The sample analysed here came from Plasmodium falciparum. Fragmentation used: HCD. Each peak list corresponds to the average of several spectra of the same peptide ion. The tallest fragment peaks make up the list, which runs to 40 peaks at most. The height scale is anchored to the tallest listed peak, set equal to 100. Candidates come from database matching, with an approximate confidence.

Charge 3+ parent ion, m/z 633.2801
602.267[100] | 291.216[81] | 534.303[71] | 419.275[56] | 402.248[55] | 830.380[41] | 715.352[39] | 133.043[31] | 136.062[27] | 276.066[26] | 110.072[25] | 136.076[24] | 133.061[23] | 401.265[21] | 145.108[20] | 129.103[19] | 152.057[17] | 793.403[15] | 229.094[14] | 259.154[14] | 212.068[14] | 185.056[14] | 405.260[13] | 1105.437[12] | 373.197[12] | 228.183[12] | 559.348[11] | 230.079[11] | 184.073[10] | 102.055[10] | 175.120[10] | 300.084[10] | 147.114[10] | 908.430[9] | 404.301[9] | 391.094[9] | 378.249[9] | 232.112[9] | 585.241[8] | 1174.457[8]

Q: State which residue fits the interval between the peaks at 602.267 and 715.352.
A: Taking the difference yields 113.085, in agreement with leucine or isoleucine (L/I), residue mass 113.084.

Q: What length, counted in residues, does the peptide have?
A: 13 residues long.

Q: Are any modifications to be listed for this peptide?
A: Yes. Modification entry: an iTRAQ 4-plex tag on the N-terminus, carbamidomethylation on C7, carbamidomethylation on C9 and an iTRAQ 4-plex tag on K13.

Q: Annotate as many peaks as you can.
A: 291.22 y1 | 419.28 y2 | 534.30 y3 | 793.40 y5 | 908.43 y6 | 259.15 b1 | 373.20 b2 | 602.27 b4 | 715.35 b5 | 830.38 b6 | 1105.44 b8 | 401.27 y2-18 | 402.25 y2-17 | 585.24 b4-17 | 229.09 internal NN | 230.08 internal ND | 276.07 internal DC[Carbamidomethyl] | 391.09 internal DC[Carbamidomethyl]D | 133.04 immonium C(cam) | 145.11 whole tag

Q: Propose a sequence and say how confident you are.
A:
1. [iTRAQ4plex]-NNNDIDC[Carbamidomethyl]DC[Carbamidomethyl]VDQK[iTRAQ4plex] (prob. 99%)

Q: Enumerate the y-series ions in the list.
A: y1, y2, y3, y5 and y6.

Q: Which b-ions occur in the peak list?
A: b1, b2, b4, b5, b6 and b8.